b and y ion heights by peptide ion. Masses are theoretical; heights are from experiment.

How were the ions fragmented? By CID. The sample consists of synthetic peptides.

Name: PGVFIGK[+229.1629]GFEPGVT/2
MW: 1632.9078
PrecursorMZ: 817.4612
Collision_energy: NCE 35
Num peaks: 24
254.150 5 b3
373.208 26 y4
401.218 5 b4
464.795 2 b7^2+
502.251 2 y5
514.302 7 b5
566.839 3 b9^2+
571.324 2 b6
617.356 2 y10^2+
631.361 29 b10^2+
679.887 4 b11^2+
690.890 4 y11^2+
708.398 26 b12^2+
740.424 3 y12^2+
757.932 100 b13^2+
928.582 12 b7
985.603 3 b8
1063.599 3 y8
1120.620 15 y9
1132.672 9 b9
1233.704 4 y10
1261.714 52 b10
1380.772 2 y11
1479.841 2 y12

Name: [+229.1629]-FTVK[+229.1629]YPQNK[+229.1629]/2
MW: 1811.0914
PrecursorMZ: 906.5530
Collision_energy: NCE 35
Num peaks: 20
376.276 13 y1
377.239 12 b1
478.286 14 b2
490.319 11 y2
549.342 9 b5^2+
577.355 12 b3
597.868 1 b6^2+
618.377 10 y3
661.897 1 b7^2+
667.913 10 y7^2+
715.430 100 y4
718.437 28 y8^2+
878.493 47 y5
934.613 56 b4
1097.676 74 b5
1235.751 30 y6
1322.787 11 b7
1334.820 9 y7
1435.867 22 y8
1436.830 21 b8

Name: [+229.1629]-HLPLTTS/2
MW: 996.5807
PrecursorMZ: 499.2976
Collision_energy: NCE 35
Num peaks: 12
207.098 22 y2
308.145 14 y3
345.729 46 b4^2+
367.229 14 b1
396.252 57 b5^2+
446.776 70 b6^2+
480.313 100 b2
518.282 51 y5
577.366 5 b3
631.366 8 y6
690.450 57 b4
791.498 35 b5

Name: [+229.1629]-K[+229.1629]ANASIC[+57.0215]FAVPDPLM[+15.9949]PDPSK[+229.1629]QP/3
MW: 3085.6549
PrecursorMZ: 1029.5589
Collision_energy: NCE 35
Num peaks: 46
465.792 2 b5^2+
499.279 1 y7^2+
522.334 3 b6^2+
572.797 3 y8^2+
587.428 1 b1
601.387 2 y3
602.350 11 b7^2+
629.339 5 y9^2+
658.465 2 b2
675.884 20 b8^2+
677.866 9 y10^2+
711.402 76 b9^2+
735.379 1 y11^2+
760.937 100 b10^2+
772.508 1 b3
783.905 51 y12^2+
785.472 23 y5
809.463 2 b11^2+
833.440 9 y13^2+
843.545 3 b4
866.976 30 b12^2+
868.958 2 y14^2+
900.499 3 y6
915.503 5 b13^2+
930.577 4 b5
942.492 4 y15^2+
972.045 12 b14^2+
997.552 47 y7
1043.661 4 b6
1045.563 7 b15^2+
1094.089 1 b16^2+
1144.587 6 y8
1151.602 8 b17^2+
1200.129 1 b18^2+
1203.692 1 b7
1215.106 1 y20^2+
1243.645 2 b19^2+
1250.624 2 y21^2+
1257.671 1 y9
1350.760 2 b8
1354.724 11 y10
1421.797 6 b9
1469.751 2 y11
1520.866 34 b10
1566.803 33 y12
1732.946 3 b12

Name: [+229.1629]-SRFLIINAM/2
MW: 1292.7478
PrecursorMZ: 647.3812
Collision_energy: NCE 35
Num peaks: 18
221.095 2 y2
317.202 2 b1
335.138 2 y3
367.232 7 b4^2+
423.774 12 b5^2+
448.222 1 y4
473.303 2 b2
480.316 17 b6^2+
489.284 5 y8^2+
537.337 100 b7^2+
561.307 1 y5
572.856 43 b8^2+
620.372 27 b3
733.456 5 b4
846.540 14 b5
959.624 16 b6
1073.667 7 b7
1144.704 3 b8

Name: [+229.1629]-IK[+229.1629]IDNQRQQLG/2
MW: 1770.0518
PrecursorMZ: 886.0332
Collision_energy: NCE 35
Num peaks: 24
301.174 10 y5^2+
343.254 4 b1
365.204 2 y6^2+
445.241 2 y4
521.837 7 b5^2+
585.866 9 b6^2+
601.342 8 y5
663.917 11 b7^2+
700.512 19 b2
714.910 20 y10^2+
727.946 6 b8^2+
729.400 7 y6
791.975 32 b9^2+
813.596 11 b3
843.443 100 y7
848.517 36 b10^2+
928.623 79 b4
958.470 7 y8
1042.666 5 b5
1071.554 10 y9
1170.725 5 b6
1326.826 2 b7
1428.812 6 y10
1582.943 1 b9

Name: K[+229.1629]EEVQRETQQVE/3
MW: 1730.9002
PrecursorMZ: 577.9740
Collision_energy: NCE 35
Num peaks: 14
247.129 4 y2
375.187 5 y3
487.308 1 b2
500.293 1 b6^2+
503.246 2 y4
509.252 1 y8^2+
558.786 2 y9^2+
564.814 3 b7^2+
615.338 10 b8^2+
616.350 3 b3
679.367 33 b9^2+
733.336 1 y6
743.397 100 b10^2+
792.931 72 b11^2+

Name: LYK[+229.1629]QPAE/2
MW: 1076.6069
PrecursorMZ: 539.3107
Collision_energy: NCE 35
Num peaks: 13
219.098 5 y2
277.155 5 b2
316.150 62 y3
381.739 4 b4^2+
401.237 3 y5^2+
430.266 11 b5^2+
444.209 17 y4
465.784 48 b6^2+
482.769 24 y6^2+
634.413 16 b3
762.471 100 b4
801.467 28 y5
930.561 2 b6